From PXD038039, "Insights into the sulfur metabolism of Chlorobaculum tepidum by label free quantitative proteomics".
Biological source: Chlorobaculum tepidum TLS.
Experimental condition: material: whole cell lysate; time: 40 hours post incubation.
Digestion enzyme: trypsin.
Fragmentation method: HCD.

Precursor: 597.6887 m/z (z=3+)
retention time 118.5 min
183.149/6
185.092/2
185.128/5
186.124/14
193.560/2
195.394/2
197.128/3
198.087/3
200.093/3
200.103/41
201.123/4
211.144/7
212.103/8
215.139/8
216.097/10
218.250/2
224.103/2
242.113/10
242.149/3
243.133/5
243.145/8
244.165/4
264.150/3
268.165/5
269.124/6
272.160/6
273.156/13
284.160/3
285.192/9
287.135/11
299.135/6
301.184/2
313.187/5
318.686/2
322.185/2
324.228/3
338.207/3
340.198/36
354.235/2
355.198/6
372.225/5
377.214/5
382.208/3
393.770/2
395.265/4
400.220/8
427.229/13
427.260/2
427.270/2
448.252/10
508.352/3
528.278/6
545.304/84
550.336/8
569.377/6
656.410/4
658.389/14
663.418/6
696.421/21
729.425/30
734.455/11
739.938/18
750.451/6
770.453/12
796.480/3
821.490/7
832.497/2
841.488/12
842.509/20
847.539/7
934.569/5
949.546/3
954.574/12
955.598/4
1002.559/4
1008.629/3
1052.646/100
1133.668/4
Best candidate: GAALSPGGKPIIALPATTR 99%
Modifications: none; Intensity explained: 73%; Cleavages seen: 11 of 18; From protein: 4-hydroxybutyrate coenzyme A transferase (cat2, Q8KGD9); Location: 337-355; Measured neutral mass: 1790.044 Da; Residues whose order the peaks leave open: G1-A3, P6-K9, T17-R19
Labelled peaks:
1052.65  y10
545.30  y5
200.10  b3
340.20  int. PGGK
729.43  y7
696.42  y14(2+)
842.51  y8
739.94  y15(2+)
186.12  int. GK
658.39  y6
273.16  y5(2+)
448.25  y4
242.11  int. SPG
285.19  a4
400.22  b5
243.15  int. GGK
550.34  int. PGGKPI
212.10  int. PGG
211.14  int. PI
355.20  int. LSPG
272.16  int. ALS
528.28  y5-NH3
299.14  int. SPGG
183.15  int. PI-CO
377.21  y3
372.23  a5
185.13  int. AL
313.19  b4
955.60  y9
1133.67  b13
201.12  int. LS
395.27  int. PIIA
796.48  y16(2+)
264.15  y5-H2O(2+)
949.55  b11
324.23  int. PII
382.21  b5-H2O
508.35  int. PIIAL
185.09  int. SP
224.10  int. SPG-H2O